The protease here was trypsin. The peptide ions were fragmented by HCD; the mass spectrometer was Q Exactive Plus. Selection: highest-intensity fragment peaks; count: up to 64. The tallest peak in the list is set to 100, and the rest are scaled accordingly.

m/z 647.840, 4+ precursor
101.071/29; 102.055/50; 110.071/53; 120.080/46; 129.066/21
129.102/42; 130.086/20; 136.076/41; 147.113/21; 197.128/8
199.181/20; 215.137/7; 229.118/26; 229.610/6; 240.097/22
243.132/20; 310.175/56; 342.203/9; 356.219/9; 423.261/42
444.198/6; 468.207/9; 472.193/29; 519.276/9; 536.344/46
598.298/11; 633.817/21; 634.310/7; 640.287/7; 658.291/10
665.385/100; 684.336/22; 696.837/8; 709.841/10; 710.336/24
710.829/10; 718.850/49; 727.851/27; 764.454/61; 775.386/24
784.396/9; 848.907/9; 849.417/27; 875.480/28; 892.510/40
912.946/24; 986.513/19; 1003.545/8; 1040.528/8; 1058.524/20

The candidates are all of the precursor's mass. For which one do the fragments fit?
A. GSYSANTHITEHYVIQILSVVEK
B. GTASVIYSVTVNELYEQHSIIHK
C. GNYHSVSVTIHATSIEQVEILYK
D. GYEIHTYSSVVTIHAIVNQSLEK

C, which is GNYHSVSVTIHATSIEQVEILYK.

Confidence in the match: 0.99
Annotation: 101.07 = immonium Q | 102.06 = immonium E | 110.07 = immonium H | 129.10 = y1-H2O+ | 130.09 = y1-NH3+ | 136.08 = immonium Y | 147.11 = y1+ | 197.13 = internal TI-H2O | 215.14 = internal TI | 229.12 = internal VE | 243.13 = internal IE | 310.18 = y2+ | 342.20 = internal VEI | 356.22 = internal EIL | 423.26 = y3+ | 444.20 = a4+ | 472.19 = b4+ | 536.34 = y4+ | 598.30 = b11++ | 633.82 = b12++ | 640.29 = b6-H2O+ | 658.29 = b6+ | 665.39 = y5+ | 684.34 = b13++ | 718.85 = b14-H2O++ | 727.85 = b14++ | 764.45 = y6+ | 775.39 = b15-H2O++ | 784.40 = b15++ | 848.91 = b16++ | 875.48 = y7-NH3+ | 892.51 = y7+ | 912.95 = b17++ | 1003.55 = y8-H2O+ | 1058.52 = b10+